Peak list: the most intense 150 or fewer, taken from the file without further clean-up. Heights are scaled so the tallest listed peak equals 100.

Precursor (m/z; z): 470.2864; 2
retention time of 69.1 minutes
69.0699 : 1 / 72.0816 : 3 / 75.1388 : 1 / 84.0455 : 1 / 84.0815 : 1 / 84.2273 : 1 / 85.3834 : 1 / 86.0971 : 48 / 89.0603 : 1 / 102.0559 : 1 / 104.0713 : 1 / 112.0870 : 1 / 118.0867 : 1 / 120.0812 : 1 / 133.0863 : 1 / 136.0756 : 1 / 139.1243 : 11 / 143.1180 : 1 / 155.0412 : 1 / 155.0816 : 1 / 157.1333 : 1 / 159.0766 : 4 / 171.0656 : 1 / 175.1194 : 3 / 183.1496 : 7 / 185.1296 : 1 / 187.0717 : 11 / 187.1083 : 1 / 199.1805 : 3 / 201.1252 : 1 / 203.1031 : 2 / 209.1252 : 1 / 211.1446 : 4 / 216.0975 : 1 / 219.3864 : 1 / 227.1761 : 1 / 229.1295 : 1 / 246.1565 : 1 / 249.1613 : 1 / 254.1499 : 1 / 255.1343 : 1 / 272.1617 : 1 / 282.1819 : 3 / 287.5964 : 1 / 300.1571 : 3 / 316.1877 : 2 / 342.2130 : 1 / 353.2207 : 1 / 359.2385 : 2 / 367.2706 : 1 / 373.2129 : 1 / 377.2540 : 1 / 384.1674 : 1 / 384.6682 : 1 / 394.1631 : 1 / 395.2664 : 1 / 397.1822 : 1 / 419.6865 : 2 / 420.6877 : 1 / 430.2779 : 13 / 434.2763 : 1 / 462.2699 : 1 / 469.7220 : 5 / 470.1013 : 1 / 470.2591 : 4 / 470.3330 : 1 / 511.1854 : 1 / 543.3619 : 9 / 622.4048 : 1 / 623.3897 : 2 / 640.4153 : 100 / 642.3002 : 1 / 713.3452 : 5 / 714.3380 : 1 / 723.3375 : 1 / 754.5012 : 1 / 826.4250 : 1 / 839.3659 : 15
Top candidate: DAIPLAIAR (secure)
Modified residues: none
Elemental formula: C42H74N12O12
Calculated monoisotopic mass: 938.5549 Da
Precursor mass error: +3.5 ppm
Intensity explained: 74%
Bond coverage: 7 of 8
What each peak is:
86.0971: imm L/I
112.0870: imm R-NH3
157.1333: AI-CO internal
159.0766: a2
175.1194: y1
183.1496: IP-CO internal
185.1296: AI internal
187.0717: b2
211.1446: IP internal
229.1295: y2-NH3
246.1565: y2
272.1617: a3
282.1819: AIP internal
300.1571: b3
342.2130: y3-NH3
359.2385: y3
377.2540: y7^2
395.2664: AIPL internal
430.2779: y4
543.3619: y5
623.3897: y6-NH3
640.4153: y6

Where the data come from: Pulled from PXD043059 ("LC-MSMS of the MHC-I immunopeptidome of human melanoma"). Material from Homo sapiens was analysed. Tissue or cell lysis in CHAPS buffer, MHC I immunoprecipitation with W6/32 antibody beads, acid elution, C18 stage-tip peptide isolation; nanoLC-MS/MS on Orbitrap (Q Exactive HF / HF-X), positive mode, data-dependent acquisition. Sample conditions: extract: MHC class I immunoprecipitated peptides. No protease digestion was performed before the peptides were measured.